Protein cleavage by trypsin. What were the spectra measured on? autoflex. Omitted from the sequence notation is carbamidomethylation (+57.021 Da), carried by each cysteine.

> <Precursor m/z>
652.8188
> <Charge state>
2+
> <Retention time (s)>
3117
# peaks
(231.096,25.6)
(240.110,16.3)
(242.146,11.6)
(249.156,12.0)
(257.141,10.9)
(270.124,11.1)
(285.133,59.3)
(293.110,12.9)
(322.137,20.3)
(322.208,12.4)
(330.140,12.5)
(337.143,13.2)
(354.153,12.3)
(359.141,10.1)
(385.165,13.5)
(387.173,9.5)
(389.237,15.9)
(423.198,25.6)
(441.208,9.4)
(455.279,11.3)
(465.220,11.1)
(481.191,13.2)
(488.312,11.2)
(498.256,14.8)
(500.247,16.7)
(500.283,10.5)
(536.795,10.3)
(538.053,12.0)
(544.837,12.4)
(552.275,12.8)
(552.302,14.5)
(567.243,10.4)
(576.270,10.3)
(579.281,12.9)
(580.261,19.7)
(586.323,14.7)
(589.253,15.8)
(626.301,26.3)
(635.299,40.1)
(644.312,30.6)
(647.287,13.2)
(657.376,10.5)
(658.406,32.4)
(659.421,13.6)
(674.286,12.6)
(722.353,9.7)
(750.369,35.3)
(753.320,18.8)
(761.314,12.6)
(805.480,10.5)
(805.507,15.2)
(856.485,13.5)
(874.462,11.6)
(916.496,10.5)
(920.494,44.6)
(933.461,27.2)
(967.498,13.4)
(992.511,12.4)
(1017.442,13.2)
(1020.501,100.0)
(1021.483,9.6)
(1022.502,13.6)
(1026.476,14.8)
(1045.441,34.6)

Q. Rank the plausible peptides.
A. FHSFSFYELK
How sure: 99%

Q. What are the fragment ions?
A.
a2: 257.141
b2: 285.133
int(SFS): 322.137
b3-H2O: 354.153
y3: 389.237
y4: 552.302
y9++: 579.281
precursor-NH3++: 644.312
b6: 753.320
y7: 933.461
a8: 1017.442
y8: 1020.501
b8: 1045.441

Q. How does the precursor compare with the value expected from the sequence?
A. The m/z should be 652.8191 in theory, so the error is -0.5 ppm.